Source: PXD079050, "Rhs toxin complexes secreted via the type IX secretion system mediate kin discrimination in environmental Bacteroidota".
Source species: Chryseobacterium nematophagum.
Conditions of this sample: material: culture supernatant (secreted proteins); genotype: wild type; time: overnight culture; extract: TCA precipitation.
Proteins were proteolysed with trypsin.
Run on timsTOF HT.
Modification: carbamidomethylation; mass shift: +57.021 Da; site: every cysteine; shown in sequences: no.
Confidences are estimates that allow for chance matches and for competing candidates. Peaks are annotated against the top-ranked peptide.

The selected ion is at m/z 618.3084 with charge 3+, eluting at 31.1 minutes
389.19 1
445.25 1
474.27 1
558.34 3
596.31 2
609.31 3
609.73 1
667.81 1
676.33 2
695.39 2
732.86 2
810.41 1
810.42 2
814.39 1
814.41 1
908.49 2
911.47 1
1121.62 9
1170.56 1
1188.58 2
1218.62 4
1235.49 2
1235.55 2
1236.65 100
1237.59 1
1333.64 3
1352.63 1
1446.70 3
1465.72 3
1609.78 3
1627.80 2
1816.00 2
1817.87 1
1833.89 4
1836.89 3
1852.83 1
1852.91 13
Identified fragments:
- 445.25: y4
- 558.34: y5
- 695.39: y6
- 810.42: y7
- 911.47: y8
- 1188.58: y10
- 676.33: y11 2+
- 732.86: y12 2+
- 1627.80: y13
- 814.39: y13 2+
- 389.19: b3
- 1170.56: y10-H2O
- 1333.64: y11-H2O
- 667.81: y11-NH3 2+
- 1446.70: y12-H2O
- 1609.78: y13-H2O
- 1852.91: precursor
Likeliest peptide: N[Ammonia-loss]KYIYNYTDHLGNVR (prob. 0.70)